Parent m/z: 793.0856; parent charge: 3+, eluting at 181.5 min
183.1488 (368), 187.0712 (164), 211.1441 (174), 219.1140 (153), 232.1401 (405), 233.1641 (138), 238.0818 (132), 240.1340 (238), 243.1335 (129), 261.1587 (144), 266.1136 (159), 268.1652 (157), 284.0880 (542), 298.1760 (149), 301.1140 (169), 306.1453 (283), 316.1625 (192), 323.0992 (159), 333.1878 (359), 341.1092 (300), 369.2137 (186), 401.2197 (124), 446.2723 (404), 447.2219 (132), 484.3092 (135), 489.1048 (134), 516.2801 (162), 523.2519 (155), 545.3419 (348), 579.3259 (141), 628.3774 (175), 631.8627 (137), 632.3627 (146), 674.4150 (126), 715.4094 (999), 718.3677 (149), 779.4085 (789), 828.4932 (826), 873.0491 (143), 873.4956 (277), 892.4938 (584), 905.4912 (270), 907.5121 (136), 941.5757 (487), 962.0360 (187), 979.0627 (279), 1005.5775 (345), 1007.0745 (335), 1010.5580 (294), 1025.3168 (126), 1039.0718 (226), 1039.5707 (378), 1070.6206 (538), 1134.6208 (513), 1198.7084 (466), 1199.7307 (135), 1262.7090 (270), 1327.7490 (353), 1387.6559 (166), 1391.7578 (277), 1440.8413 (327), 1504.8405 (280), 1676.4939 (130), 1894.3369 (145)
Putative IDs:
1. GNEGPLSAFLEKELLSM(+15.99)VITGR	very strong
Modified residues: oxidation on M17
Chemical formula: C104H173N27O34S
Theoretical neutral mass: 2376.2359 Da
From protein: Phenylalanine--tRNA ligase beta subunit (pheT, Q8KEF9)
Position in protein: 587-608
Species: Chlorobaculum tepidum
Measured neutral mass: 2376.235 Da
Peak identities: 715.4094 = y7-CH4SO; 828.4932 = y8-CH4SO; 779.4085 = y7; 892.4938 = y8; 284.0880 = b3-NH3; 1070.6206 = y10-CH4SO; 1134.6208 = y10; 941.5757 = y9-CH4SO; 1198.7084 = y11-CH4SO; 232.1401 = y2; 446.2723 = y4; 1039.5707 = y19^2+i; 333.1878 = y3; 545.3419 = y5; 1005.5775 = y9; 1007.0745 = y19-CH4SO^2; 1440.8413 = y13-CH4SO; 341.1092 = b4-NH3; 1010.5580 = y18^2; 306.1453 = int(SAF); 1504.8405 = y13; 1391.7578 = y12; 873.4956 = y16-CH4SO^2; 1262.7090 = y11; 905.4912 = y16^2; 1039.0718 = y19^2; 316.1625 = y3-NH3; 962.0360 = y17^2; 369.2137 = int(PLSA); 628.3774 = y6-CH4SO; 301.1140 = b3; 516.2801 = int(PLSAF); 268.1652 = int(GPL); 298.1760 = int(PLS); 632.3627 = y11^2+i; 631.8627 = y11^2; 484.3092 = int(KELL)

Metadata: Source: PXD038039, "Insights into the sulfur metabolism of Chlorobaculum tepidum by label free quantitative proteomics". The sample originates from Chlorobaculum tepidum TLS. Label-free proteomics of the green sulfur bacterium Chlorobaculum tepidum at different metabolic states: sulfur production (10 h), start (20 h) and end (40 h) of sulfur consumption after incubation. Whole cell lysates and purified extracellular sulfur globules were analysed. The sample: material: whole cell lysate; time: 40 hours post incubation. Proteolysis: trypsin. Ion dissociation was performed by HCD.